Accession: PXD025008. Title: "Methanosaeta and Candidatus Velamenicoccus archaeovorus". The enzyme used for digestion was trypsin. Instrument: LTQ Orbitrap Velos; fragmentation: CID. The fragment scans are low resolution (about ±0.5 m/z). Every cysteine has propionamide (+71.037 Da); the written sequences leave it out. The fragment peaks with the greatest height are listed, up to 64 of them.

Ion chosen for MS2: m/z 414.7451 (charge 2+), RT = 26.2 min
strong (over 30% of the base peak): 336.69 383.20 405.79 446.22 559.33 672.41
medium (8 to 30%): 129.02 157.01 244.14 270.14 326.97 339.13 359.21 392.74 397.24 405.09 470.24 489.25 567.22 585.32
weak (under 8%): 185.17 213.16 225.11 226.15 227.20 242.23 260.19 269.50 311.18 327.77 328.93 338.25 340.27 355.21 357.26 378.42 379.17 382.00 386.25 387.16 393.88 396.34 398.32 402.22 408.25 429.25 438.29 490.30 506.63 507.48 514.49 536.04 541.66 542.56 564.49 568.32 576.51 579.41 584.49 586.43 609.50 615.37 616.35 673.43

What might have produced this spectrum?
GVLLSDPK
How sure: 99%
Next best: none

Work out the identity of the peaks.
129.02: a2+ or y1-H2O+
157.01: b2+
242.23: a3+
244.14: y2+
270.14: b3+
336.69: y6++
359.21: y3+
383.20: b4+
405.79: parent-H2O++
446.22: y4+
470.24: b5+
559.33: y5+
567.22: b6-H2O+
568.32: b6-H2O+ isotope
585.32: b6+
586.43: b6+ isotope
672.41: y6+
673.43: y6+ isotope

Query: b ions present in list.
b2, b3, b4, b5 and b6.

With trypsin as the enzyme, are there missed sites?
No missed sites.

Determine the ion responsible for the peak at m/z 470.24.
The peak at m/z 470.24 belongs to b5+, i.e. the first 5 residues (GVLLS), charge 1+.

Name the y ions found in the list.
y2, y3, y4, y5 and y6.